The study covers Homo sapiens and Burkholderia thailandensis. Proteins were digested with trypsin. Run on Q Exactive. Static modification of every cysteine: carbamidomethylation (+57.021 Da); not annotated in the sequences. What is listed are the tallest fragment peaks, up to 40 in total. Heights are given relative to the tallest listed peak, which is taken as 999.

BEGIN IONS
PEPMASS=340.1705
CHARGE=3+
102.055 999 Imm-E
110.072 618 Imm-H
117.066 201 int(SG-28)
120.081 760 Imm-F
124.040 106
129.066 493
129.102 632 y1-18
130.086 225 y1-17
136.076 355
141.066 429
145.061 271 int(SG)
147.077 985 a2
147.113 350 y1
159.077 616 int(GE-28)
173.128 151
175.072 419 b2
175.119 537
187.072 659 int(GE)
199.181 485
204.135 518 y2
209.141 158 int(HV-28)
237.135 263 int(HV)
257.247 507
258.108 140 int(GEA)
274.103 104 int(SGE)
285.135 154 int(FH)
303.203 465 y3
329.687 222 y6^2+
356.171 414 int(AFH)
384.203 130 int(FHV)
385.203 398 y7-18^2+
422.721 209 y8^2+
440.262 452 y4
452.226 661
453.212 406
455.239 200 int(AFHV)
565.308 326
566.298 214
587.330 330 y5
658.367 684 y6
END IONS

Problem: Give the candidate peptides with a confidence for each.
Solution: SSGEAFHVGK
Certainty: confident, 99%

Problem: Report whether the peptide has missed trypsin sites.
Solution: None were missed.

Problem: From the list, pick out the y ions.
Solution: y1, y2, y3, y4, y5, y6 and y8.

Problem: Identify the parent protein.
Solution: Alpha-2-HS-glycoprotein (AHSG, P12763, Bos taurus), residues 324 to 333.

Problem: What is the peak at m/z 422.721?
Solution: m/z 422.721 is y8^2+: the last 8 residues (GEAFHVGK), charge 2+.